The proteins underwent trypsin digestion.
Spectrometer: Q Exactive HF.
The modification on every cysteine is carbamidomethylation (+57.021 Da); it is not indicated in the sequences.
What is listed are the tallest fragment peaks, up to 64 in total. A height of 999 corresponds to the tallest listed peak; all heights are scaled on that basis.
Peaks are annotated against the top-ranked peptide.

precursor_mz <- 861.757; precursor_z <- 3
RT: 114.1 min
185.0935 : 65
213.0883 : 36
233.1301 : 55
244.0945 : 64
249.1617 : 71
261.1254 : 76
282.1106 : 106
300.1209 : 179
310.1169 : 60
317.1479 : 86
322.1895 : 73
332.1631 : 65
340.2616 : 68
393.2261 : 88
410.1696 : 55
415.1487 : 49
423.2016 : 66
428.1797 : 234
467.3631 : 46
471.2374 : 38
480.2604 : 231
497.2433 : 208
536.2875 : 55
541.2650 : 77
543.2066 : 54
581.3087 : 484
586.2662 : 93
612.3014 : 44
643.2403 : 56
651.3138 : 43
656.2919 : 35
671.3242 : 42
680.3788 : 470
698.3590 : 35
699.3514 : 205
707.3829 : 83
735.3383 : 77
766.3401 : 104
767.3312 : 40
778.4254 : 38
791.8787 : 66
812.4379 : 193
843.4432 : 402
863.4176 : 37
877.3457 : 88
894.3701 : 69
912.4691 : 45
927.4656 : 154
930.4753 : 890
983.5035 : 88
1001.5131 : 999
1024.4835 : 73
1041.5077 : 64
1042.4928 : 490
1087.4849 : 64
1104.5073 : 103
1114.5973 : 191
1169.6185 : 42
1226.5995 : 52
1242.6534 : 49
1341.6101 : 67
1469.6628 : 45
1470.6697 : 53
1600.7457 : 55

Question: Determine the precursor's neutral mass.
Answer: 2582.249 Da, i.e. (m/z − 1.00728) × 3.

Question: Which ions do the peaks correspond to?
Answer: 322.1895 is y2; 393.2261 is y3; 480.2604 is y4; 581.3087 is y5; 680.3788 is y6; 843.4432 is y7; 930.4753 is y8; 1001.5131 is y9; 1114.5973 is y10; 1242.6534 is y11; 471.2374 is b4; 586.2662 is b5; 699.3514 is b6; 812.4379 is b7; 927.4656 is b8; 1042.4928 is b9; 1341.6101 is b12; 1469.6628 is b13; 735.3383 is b13++; 791.8787 is b14++; 912.4691 is y8-H2O; 983.5035 is y9-H2O; 1024.4835 is b9-H2O; 249.1617 is a2; 185.0935 is internal PS; 213.0883 is internal DP; 244.0945 is internal DQ; 282.1106 is internal DPS-H2O; 300.1209 is internal DPS; 310.1169 is internal GHN(+0.98); 415.1487 is internal DDPS; 423.2016 is internal IGHN(+0.98); 428.1797 is internal PSDQ; 541.2650 is internal PSDQL; 612.3014 is internal PSDQLA; 1470.6697 is b13 isotope

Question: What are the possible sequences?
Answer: YIGHN(+0.98)IIDDPSDQLASYVTSAFR
Estimated probability: 98%

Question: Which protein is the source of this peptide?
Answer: Putative vitellogenin-2 (A0A4D5RGL4, Ixodes scapularis), residues 597 to 619; the same sequence is also encoded elsewhere (other genes: 2).